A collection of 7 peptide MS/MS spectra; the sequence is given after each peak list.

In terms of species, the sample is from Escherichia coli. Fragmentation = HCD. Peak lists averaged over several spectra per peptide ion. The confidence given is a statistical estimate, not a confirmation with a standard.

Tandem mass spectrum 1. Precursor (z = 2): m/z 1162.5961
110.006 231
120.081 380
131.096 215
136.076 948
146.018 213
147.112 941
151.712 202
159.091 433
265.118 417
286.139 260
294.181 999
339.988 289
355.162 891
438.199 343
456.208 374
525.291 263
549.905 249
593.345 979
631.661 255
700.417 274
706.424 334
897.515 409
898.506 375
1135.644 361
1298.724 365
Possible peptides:
1) GDISLTYFEYGTLSALWLFK [90%]
Chemical formula: C113H162N22O31; Theoretical neutral mass: 2323.1776 Da; Cleavages seen: 7 of 19; Residues the ladder does not order: G1-I3, S4-E9, G11-A15, W17-L18
Annotated peaks: 147.112 is y1; 294.181 is y2; 593.345 is y4; 706.424 is y5; 1135.644 is y10; 1298.724 is y11; 286.139 is b3; 355.162 is b4-H2O; 265.118 is internal TY; 120.081 is imm(F); 136.076 is imm(Y); 159.091 is imm(W)

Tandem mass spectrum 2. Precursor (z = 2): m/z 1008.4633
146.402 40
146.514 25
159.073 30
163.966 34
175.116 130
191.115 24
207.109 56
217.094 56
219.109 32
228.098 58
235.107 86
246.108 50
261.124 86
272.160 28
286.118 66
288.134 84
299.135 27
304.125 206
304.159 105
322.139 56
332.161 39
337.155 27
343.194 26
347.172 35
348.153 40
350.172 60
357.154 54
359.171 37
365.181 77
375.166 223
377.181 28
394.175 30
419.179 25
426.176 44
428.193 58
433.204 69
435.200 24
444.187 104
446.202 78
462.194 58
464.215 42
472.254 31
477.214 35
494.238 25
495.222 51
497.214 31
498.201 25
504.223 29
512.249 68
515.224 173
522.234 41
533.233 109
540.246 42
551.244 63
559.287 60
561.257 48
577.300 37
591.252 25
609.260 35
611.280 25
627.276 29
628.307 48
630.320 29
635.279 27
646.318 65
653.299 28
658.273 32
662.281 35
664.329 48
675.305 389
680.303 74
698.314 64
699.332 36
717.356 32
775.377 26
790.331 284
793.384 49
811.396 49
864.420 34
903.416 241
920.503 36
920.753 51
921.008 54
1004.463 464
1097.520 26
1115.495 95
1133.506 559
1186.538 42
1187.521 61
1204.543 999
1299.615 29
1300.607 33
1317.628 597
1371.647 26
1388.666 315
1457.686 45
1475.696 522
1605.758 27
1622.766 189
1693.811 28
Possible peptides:
1) FSSAFSALAETLDN[Deamidated]QEER [99%]
Chemical formula: C86H130N22O34; Theoretical neutral mass: 2014.9120 Da; Cleavages seen: 9 of 17; Residues the ladder does not order: F1-S2, A4-F5, A9-N14, E17-R18
Annotated peaks: 304.159 is y2; 433.204 is y3; 561.257 is y4; 235.107 is b2; 322.139 is b3; 540.246 is b5; 627.276 is b6; 698.314 is b7; 811.396 is b8; 658.273 is y5-H2O; 1187.521 is y10-H2O; 1300.607 is y11-H2O; 1371.647 is y12-H2O; 217.094 is b2-H2O; 304.125 is b3-H2O; 375.166 is b4-H2O; 522.234 is b5-H2O; 609.260 is b6-H2O; 680.303 is b7-H2O; 793.384 is b8-H2O; 864.420 is b9-H2O; 512.249 is a5

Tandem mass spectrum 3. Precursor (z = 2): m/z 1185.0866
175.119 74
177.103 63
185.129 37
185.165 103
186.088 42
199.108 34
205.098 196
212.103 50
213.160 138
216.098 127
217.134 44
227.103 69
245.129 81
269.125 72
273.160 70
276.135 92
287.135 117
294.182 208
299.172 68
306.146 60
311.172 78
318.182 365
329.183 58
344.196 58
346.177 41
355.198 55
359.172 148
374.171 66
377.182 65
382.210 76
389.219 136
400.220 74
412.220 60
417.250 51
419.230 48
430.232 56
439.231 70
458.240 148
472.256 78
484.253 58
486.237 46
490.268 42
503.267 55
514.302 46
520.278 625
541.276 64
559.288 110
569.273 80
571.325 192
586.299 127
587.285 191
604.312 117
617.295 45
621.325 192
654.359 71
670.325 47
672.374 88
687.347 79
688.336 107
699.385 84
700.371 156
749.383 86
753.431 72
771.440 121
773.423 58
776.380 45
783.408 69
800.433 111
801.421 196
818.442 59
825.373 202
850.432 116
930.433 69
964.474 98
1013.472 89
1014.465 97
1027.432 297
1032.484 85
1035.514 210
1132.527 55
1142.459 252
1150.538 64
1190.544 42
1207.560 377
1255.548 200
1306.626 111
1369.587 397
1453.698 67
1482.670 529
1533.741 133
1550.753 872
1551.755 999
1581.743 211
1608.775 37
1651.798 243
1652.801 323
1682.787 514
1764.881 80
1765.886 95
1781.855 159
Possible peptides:
1) GFIAN[Deamidated]TLTPFVGDANTQTPEFK [99%]
Chemical formula: C108H161N25O35; Theoretical neutral mass: 2368.1587 Da; Cleavages seen: 17 of 21; Residues the ladder does not order: G1-F2, N5-T6, P19-E20, F21-K22
Annotated peaks: 294.182 is y2; 520.278 is y4; 621.325 is y5; 749.383 is y6; 850.432 is y7; 964.474 is y8; 1035.514 is y9; 1150.538 is y10; 1207.560 is y11; 1306.626 is y12; 1453.698 is y13; 1550.753 is y14; 1651.798 is y15; 1764.881 is y16; 205.098 is b2; 318.182 is b3; 389.219 is b4; 1132.527 is y10-H2O; 1190.544 is y11-NH3; 486.237 is b5-H2O; 587.285 is b6-H2O; 700.371 is b7-H2O; 801.421 is b8-H2O; 177.103 is a2; 269.125 is internal ANT-H2O; 287.135 is internal ANT; 344.196 is internal PFV; 346.177 is internal TPF; 374.171 is internal PEF; 1551.755 is y14 13C; 1652.801 is y15 13C; 1765.886 is y16 13C

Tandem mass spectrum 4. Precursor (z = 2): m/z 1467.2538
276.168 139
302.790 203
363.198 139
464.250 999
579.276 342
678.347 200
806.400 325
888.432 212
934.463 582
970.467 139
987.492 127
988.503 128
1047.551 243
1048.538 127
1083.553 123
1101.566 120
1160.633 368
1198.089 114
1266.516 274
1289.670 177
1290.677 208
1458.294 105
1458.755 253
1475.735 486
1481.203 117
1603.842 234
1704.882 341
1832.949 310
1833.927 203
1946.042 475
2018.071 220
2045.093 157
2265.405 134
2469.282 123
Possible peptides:
1) FLEQQN[Deamidated]QVLQTKWELLQQVDTSTR [98%]
Chemical formula: C129H205N35O43; Theoretical neutral mass: 2932.4931 Da; Cleavages seen: 16 of 23; Residues the ladder does not order: F1-Q7, T23-R24
Annotated peaks: 276.168 is y2; 363.198 is y3; 464.250 is y4; 579.276 is y5; 678.347 is y6; 806.400 is y7; 934.463 is y8; 1047.551 is y9; 1160.633 is y10; 1289.670 is y11; 1475.735 is y12; 1603.842 is y13; 1704.882 is y14; 1832.949 is y15; 1946.042 is y16; 2045.093 is y17; 1101.566 is b9; 1458.755 is b12; 970.467 is b8-H2O; 1083.553 is b9-H2O; 1048.538 is y9 13C; 1290.677 is y11 13C; 1833.927 is y15 13C

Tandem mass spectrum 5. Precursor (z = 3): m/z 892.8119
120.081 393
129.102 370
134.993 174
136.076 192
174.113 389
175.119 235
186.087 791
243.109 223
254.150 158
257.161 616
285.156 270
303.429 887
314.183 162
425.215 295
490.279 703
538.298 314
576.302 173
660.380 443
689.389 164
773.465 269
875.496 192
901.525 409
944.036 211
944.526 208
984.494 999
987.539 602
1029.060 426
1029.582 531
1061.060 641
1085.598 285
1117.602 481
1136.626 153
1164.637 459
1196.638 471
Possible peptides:
1) GGAVGTLM[Oxidation]SNM[Oxidation]GLELALKQLGIPFAR [90%]
Chemical formula: C117H198N32O35S2; Theoretical neutral mass: 2675.4139 Da; Cleavages seen: 11 of 25; Residues the ladder does not order: G1-A3, G5-T6, N10-K18, G21-I22, P23-A25
Annotated peaks: 175.119 is y1; 490.279 is y4; 660.380 is y6; 773.465 is y7; 901.525 is y8; 944.036 is y17++; 987.539 is y18++; 1061.060 is y19++; 1117.602 is y20++; 1196.638 is y22++; 186.087 is b3; 285.156 is b4; 1029.060 is y19-CH4SO++; 1085.598 is y20-CH4SO++; 1164.637 is y22-CH4SO++; 425.215 is b6-H2O; 538.298 is b7-H2O; 257.161 is a4; 120.081 is imm(F); 944.526 is y17++ 13C

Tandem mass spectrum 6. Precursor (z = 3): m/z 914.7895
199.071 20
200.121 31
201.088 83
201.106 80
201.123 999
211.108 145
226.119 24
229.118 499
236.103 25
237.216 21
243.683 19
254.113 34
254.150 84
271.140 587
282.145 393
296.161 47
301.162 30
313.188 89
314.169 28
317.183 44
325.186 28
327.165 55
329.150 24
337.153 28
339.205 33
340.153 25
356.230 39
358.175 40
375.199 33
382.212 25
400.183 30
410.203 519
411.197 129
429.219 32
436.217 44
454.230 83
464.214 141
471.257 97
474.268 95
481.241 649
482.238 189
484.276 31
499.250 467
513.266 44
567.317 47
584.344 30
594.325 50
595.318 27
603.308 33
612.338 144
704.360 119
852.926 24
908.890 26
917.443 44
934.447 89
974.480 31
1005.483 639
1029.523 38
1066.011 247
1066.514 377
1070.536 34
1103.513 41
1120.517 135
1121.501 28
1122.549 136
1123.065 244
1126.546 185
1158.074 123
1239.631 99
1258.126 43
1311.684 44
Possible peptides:
1) EVAQAIGQLEQELGRN[Deamidated]ATETEVAER [90%]
Chemical formula: C113H188N34O45; Theoretical neutral mass: 2741.3468 Da; Cleavages seen: 11 of 24; Residues the ladder does not order: E1-V2, A3-Q4, G7-R15, T18-E19, A23-R25
Annotated peaks: 375.199 is y3; 474.268 is y4; 603.308 is y5; 704.360 is y6; 934.447 is y8; 1005.483 is y9; 1120.517 is y10; 1066.011 is y19++; 1122.549 is y20++; 1158.074 is y21++; 229.118 is b2; 499.250 is b5; 612.338 is b6; 1070.536 is b20++; 358.175 is y3-NH3; 211.108 is b2-H2O; 282.145 is b3-H2O; 410.203 is b4-H2O; 481.241 is b5-H2O; 594.325 is b6-H2O; 1126.546 is b21-NH3++; 201.123 is a2; 471.257 is a5; 584.344 is a6; 201.088 is internal AE; 271.140 is internal AQA; 313.188 is internal QAI; 482.238 is b5-H2O 13C; 1066.514 is y19++ 13C; 1121.501 is y10 13C; 1123.065 is y20++ 13C

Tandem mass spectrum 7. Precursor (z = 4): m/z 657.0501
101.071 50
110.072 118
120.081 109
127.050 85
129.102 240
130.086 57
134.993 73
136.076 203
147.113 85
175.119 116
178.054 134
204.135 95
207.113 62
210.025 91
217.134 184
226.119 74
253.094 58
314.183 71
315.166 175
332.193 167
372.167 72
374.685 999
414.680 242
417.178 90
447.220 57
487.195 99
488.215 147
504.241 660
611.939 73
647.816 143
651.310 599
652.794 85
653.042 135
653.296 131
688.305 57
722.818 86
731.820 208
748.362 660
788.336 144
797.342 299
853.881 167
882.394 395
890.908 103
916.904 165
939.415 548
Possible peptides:
1) FSHDKSSTQYHGSMLGNPFGDQGK [99%]
Chemical formula: C113H165N33O38S; Theoretical neutral mass: 2624.1714 Da; Cleavages seen: 14 of 23; Residues the ladder does not order: F1-H3, K5-G12
Annotated peaks: 147.113 is y1; 204.135 is y2; 332.193 is y3; 447.220 is y4; 504.241 is y5; 651.310 is y6; 748.362 is y7; 374.685 is y7++; 372.167 is b3; 487.195 is b4; 688.305 is b12++; 731.820 is b13++; 488.215 is b13+++; 797.342 is b14++; 853.881 is b15++; 882.394 is b16++; 939.415 is b17++; 129.102 is y1-H2O; 130.086 is y1-NH3; 314.183 is y3-H2O; 315.166 is y3-NH3; 788.336 is b14-H2O++; 207.113 is a2; 652.794 is p-NH3++++; 253.094 is internal HD; 417.178 is internal PFGD; 101.071 is imm(Q); 110.072 is imm(H); 120.081 is imm(F); 136.076 is imm(Y); 653.042 is p-NH3++++ 13C; 653.296 is p-NH3++++ 13C2